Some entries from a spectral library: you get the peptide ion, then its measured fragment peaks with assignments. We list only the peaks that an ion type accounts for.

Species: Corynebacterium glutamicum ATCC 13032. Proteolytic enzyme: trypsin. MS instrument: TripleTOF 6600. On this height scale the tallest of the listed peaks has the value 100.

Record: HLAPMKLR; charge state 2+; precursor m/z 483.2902
175.12 (Intensität 100) [y1] 547.34 (Intensität 91) [y4] 251.15 (Intensität 45) [b2] 322.18 (Intensität 23) [b3]
Chance of being right: 85%

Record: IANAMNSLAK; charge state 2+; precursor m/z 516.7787
157.13 (Intensität 100) [a2] 185.13 (Intensität 78) [b2] 218.15 (Intensität 65) [y2] 734.38 (Intensität 57) [y7] 532.31 (Intensität 57) [y5] 317.13 (Intensität 39) [int NAM] 333.12 (Intensität 39) [int MNS] 299.17 (Intensität 34) [b3] 201.12 (Intensität 30) [y2-NH3] 331.23 (Intensität 30) [y3]
104.05 (Intensität 22) [imm M] 831.40 (Intensität 21) [y8-NH3]
Chance of being right: 99%

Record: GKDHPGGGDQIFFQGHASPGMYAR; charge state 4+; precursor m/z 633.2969
852.40 (Intensität 100) [y8] 694.33 (Intensität 88) [y6] 120.08 (Intensität 88) [imm F] 781.36 (Intensität 67) [y7] 1046.48 (Intensität 54) [y10] 110.07 (Intensität 49) [imm H] 821.36 (Intensität 30) [b9] 989.47 (Intensität 30) [y9] 438.21 (Intensität 26) [b4] 949.42 (Intensität 26) [b10]
597.29 (Intensität 22) [y5] 136.08 (Intensität 22) [imm Y] 253.09 (Intensität 22) [int DH] 235.12 (Intensität 20) [int HP] 1174.54 (Intensität 19) [y11] 677.31 (Intensität 18) [y6-NH3] 649.30 (Intensität 16) [b7] 101.07 (Intensität 15) [imm Q] 834.39 (Intensität 13) [y8-H2O] 1321.61 (Intensität 10) [y12]
392.18 (Intensität 9) [y11+++] 1468.66 (Intensität 9) [y13] 1157.52 (Intensität 8) [y11-NH3]
Chance of being right: 99%

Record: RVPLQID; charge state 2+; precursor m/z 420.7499
256.18 (Intensität 100) [b2] 438.32 (Intensität 99) [a4] 466.31 (Intensität 79) [b4] 594.37 (Intensität 74) [b5] 101.07 (Intensität 39) [imm Q] 228.18 (Intensität 38) [a2] 239.15 (Intensität 18) [b2-NH3] 134.05 (Intensität 8) [y1] 112.09 (Intensität 8) [imm R-NH3] 353.23 (Intensität 6) [b3]
339.20 (Intensität 6) [int PLQ] 247.13 (Intensität 5) [y2] 449.29 (Intensität 4) [b4-NH3] 577.34 (Intensität 3) [b5-NH3]
Chance of being right: 98%